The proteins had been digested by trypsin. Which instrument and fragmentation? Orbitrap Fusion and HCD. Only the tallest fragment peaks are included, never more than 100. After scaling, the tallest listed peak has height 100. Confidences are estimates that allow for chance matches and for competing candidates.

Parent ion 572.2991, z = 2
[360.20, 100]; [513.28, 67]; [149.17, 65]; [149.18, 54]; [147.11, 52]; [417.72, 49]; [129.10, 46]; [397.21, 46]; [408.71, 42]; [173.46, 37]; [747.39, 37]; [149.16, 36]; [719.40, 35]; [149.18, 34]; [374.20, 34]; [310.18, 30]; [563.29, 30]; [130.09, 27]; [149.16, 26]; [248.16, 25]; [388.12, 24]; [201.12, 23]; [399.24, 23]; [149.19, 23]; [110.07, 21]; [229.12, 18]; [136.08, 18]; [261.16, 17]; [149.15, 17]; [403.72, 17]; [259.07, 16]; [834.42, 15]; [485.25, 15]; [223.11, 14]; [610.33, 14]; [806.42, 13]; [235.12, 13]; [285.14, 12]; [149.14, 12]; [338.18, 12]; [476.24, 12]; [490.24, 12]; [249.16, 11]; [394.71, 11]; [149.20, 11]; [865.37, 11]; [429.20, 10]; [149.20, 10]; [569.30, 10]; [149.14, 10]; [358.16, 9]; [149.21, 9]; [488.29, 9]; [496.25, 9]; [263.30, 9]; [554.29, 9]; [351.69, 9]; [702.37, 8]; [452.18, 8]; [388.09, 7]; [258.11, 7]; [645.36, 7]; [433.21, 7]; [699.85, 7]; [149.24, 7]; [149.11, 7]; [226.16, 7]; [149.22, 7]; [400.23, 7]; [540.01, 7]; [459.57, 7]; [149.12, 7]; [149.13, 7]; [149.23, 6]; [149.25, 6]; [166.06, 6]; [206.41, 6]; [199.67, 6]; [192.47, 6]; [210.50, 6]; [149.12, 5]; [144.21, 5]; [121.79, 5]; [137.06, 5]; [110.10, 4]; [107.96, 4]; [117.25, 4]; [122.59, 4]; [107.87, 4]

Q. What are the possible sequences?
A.
1) RLENPHSYK: 99%

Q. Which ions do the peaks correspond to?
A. imm. H 110.07, y1-H2O 129.10, y1-NH3 130.09, imm. Y 136.08, y1 147.11, y2 310.18, b6 2+ 374.20, y3 397.21, b3 399.24, b7-H2O 2+ 408.71, b7 2+ 417.72, y8-H2O 2+ 485.25, b8-H2O 2+ 490.24, b4-NH3 496.25, b4 513.28, precursor-H2O 2+ 563.29, b5 610.33, a6 719.40, b6 747.39, b7 834.42

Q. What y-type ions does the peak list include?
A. y1, y2 and y3.